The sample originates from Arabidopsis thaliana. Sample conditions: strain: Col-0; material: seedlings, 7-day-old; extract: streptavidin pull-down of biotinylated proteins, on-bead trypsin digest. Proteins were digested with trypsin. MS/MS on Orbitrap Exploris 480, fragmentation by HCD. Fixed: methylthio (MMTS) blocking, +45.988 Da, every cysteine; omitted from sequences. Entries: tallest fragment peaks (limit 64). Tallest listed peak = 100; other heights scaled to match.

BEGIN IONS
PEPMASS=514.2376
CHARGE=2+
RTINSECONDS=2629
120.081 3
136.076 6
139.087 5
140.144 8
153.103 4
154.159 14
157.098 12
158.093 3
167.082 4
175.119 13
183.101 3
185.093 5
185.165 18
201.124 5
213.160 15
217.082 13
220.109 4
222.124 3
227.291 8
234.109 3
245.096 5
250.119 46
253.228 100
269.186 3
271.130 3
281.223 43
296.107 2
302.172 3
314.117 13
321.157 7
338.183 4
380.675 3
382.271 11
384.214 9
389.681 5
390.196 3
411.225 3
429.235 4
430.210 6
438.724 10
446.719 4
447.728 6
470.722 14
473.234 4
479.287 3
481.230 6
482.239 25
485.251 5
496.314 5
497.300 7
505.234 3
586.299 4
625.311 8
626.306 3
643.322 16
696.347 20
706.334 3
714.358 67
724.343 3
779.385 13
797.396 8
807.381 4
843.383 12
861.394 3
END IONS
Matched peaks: imm F 120.081 | imm Y 136.076 | a2 139.087 | y1-NH3 158.093 | b2 167.082 | y1 175.119 | b3-CH4SO 250.119 | b3-H2O 296.107 | b3 314.117 | y2-NH3 321.157 | y2 338.183 | y8-H2O²⁺ 470.722 | precursor-CH4SO²⁺ 482.239 | y3 485.251 | precursor-H2O²⁺ 505.234 | y4 586.299 | y5-H2O 625.311 | y5 643.322 | y6-H2O 696.347 | y6 714.358 | y7-CH4SO 797.396 | y7-H2O 843.383 | y7 861.394
Candidate: S(-h2o)PM(ox)AGTFYR
Confidence: tentative, 60%